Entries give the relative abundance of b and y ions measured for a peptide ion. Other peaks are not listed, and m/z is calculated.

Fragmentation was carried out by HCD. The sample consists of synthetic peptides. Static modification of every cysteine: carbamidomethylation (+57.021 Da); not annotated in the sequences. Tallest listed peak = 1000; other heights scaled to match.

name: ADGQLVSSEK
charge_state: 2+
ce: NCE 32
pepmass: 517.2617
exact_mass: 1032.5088
m_z: [147.11,187.07,244.09,276.16,363.19,372.15,450.22,549.29,584.30,662.37,758.37,790.43,847.45,962.48]
RelativeIntensity: [298,246,70,88,228,105,912,1000,88,912,105,88,438,281]
ann: ["y(1)","b(2)","b(3)","y(2)","y(3)","b(4)","y(4)","y(5)","b(6)","y(6)","b(8)","y(7)","y(8)","y(9)"]

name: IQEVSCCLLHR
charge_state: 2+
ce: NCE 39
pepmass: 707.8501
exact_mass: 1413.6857
m_z: [175.12,242.15,312.18,371.19,425.26,538.35,698.38,858.41,945.44,1044.51,1173.55]
RelativeIntensity: [1000,690,400,240,270,150,230,260,860,470,650]
ann: ["y(1)","b(2)","y(2)","b(3)","y(3)","y(4)","y(5)","y(6)","y(7)","y(8)","y(9)"]

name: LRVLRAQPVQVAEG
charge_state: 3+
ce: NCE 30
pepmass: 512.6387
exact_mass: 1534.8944
m_z: [205.08,276.12,419.27,517.34,581.36,630.90,666.42,730.94]
RelativeIntensity: [70,30,80,260,970,850,1000,50]
ann: ["y(2)","y(3)","b(7) 2+","b(9) 2+","b(10) 2+","b(11) 2+","b(12) 2+","b(13) 2+"]

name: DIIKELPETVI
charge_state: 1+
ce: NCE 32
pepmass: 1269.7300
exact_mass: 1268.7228
m_z: [229.12,332.22,342.20,470.30,558.31,599.34,671.40,712.42,809.48,928.53,938.52,1039.57,1041.62,1138.64]
RelativeIntensity: [340,20,310,160,250,1000,110,820,40,90,60,40,20,80]
ann: ["b(2)","y(3)","b(3)","b(4)","y(5)","b(5)","y(6)","b(6)","b(7)","y(8)","b(8)","b(9)","y(9)","b(10)"]

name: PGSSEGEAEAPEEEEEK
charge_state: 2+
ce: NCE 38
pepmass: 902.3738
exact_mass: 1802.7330
m_z: [147.11,155.08,242.11,276.16,329.15,405.20,458.19,515.21,534.24,644.25,645.27,663.28,715.29,792.33,844.33,889.38,915.37,960.42,1089.46,1141.46,1160.50,1270.51,1289.54,1346.56,1475.60,1562.63]
RelativeIntensity: [170,420,410,200,140,140,230,50,230,190,130,230,180,70,170,1000,170,380,110,30,180,20,30,110,20,10]
ann: ["y(1)","b(2)","b(3)","y(2)","b(4)","y(3)","b(5)","b(6)","y(4)","b(7)","y(11) 2+","y(5)","b(8)","y(6)","b(9)","y(7)","b(10)","y(8)","y(9)","b(12)","y(10)","b(13)","y(11)","y(12)","y(13)","y(14)"]

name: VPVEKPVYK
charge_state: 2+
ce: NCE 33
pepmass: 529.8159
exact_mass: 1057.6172
m_z: [147.11,197.13,296.20,310.18,425.24,431.76,480.28,506.30,553.33,634.39,650.39,749.46,763.43,862.50,912.52,959.56]
RelativeIntensity: [70,160,10,80,20,40,1000,190,20,90,40,10,260,240,10,110]
ann: ["y(1)","b(2)","b(3)","y(2)","b(4)","y(7) 2+","y(8) 2+","y(4)","b(5)","y(5)","b(6)","b(7)","y(6)","y(7)","b(8)","y(8)"]

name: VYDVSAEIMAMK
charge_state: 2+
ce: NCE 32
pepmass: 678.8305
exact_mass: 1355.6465
m_z: [147.11,263.14,278.15,349.19,378.17,477.23,480.23,593.31,722.36,793.39,880.43,979.50,1094.52,1257.59]
RelativeIntensity: [120,450,140,240,1000,30,320,210,170,260,890,320,840,150]
ann: ["y(1)","b(2)","y(2)","y(3)","b(3)","b(4)","y(4)","y(5)","y(6)","y(7)","y(8)","y(9)","y(10)","y(11)"]